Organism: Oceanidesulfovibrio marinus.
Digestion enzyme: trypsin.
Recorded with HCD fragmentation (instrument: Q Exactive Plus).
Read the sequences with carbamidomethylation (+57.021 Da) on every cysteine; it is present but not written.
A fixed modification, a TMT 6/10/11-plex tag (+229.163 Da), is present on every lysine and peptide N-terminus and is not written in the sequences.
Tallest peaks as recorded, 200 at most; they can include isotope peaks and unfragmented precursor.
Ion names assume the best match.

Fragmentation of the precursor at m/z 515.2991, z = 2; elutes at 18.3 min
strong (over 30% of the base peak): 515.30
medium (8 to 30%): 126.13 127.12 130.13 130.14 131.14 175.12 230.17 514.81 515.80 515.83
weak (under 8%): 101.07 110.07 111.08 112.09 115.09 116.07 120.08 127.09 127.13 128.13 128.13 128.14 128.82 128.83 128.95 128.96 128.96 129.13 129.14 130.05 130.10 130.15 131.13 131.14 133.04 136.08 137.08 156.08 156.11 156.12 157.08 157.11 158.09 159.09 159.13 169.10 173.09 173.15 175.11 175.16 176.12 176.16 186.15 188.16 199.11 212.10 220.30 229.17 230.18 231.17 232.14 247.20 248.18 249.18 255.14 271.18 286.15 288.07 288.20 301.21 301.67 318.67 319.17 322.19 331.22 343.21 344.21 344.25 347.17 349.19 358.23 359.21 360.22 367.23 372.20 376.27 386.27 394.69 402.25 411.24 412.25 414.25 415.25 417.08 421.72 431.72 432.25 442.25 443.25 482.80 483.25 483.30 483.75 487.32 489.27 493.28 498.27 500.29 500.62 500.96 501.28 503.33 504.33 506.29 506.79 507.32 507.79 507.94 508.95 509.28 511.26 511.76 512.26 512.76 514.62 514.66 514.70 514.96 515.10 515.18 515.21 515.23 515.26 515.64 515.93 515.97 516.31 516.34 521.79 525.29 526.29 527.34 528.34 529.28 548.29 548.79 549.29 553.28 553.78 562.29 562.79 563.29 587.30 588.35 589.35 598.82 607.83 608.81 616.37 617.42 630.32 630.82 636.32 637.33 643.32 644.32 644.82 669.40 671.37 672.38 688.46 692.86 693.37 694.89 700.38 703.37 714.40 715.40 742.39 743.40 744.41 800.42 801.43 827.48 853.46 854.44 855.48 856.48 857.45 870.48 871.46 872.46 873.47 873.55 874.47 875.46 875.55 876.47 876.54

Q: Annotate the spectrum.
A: 112.09 [immonium R-NH3], 126.13 [reporter], 127.12 [reporter], 127.13 [reporter], 128.13 [reporter], 128.13 [reporter], 128.14 [reporter], 129.13 [reporter], 129.14 [reporter], 130.13 [reporter], 130.14 [reporter], 130.15 [reporter], 131.13 [reporter], 131.14 [reporter], 131.14 [reporter], 157.11 [y1-H2O], 158.09 [y1-NH3], 175.12 [y1], 176.12 [y1 13C], 230.17 [tag ion], 231.17 [tag ion 13C], 271.18 [y2-NH3], 288.20 [y2], 442.25 [b2], 443.25 [b2 13C], 506.29 [precursor-H2O++], 506.79 [precursor-H2O++ 13C], 515.30 [precursor++], 515.80 [precursor++ 13C], 529.28 [b3], 588.35 [y5], 589.35 [y5 13C], 643.32 [b4], 644.32 [b4 13C], 703.37 [y6], 714.40 [a5], 715.40 [a5 13C], 742.39 [b5], 743.40 [b5 13C], 744.41 [b5 13C2], 827.48 [a6], 855.48 [b6], 856.48 [b6 13C]

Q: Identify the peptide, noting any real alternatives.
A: {"PDSNVLR": "98%"}

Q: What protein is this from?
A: protein-glutamate O-methyltransferase (E8L03_18395, A0ABX6NM43), residues 570 to 576; number of other genes with the same peptide: 1.

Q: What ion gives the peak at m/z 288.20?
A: Identity of m/z 288.20: y2 - the last 2 residues (LR), charge 1+.

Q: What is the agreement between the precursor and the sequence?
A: m/z calculated: 515.2982. Resulting error: +1.8 ppm.